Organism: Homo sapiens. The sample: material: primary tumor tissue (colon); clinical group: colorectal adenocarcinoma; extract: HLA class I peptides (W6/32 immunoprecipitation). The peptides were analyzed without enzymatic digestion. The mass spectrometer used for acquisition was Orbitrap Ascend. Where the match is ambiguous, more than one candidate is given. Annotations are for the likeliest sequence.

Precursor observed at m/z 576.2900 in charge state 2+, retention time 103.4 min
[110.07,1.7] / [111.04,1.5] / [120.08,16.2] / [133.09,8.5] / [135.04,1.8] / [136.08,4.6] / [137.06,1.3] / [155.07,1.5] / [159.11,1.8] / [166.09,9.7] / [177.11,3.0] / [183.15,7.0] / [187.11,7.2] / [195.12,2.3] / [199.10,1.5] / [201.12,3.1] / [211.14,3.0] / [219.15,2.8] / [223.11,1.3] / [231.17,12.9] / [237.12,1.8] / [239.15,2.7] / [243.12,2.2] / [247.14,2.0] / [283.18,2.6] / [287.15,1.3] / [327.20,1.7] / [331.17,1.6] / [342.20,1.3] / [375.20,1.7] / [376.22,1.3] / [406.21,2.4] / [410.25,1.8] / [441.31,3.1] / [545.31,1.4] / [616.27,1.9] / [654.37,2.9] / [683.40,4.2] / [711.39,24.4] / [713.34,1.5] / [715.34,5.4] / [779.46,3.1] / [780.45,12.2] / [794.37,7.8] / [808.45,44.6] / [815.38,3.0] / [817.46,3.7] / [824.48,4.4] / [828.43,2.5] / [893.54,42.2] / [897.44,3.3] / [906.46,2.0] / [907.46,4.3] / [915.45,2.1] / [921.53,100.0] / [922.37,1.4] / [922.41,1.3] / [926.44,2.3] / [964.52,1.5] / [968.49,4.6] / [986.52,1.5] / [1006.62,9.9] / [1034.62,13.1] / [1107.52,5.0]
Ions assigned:
  110.07 imm. H
  120.08 imm. F
  136.08 imm. Y
  166.09 y1
  187.11 a2
  237.12 y2
  616.27 b5
  715.34 b6
  828.43 b7
  897.44 b8-H2O
  915.45 b8
  968.49 b9-H2O
Interpretation: DVYTHVLSAF (90%)
Modifications: none
Formula: C54H78N12O16
Error: -0.4 ppm
Share of listed intensity explained: 14%
Bonds covered: 5 of 9
From protein: Regulator of MON1-CCZ1 complex (RMC1, Q96DM3)
Neutral mass: 1150.565 Da
Stretches of unproven order: D1-H5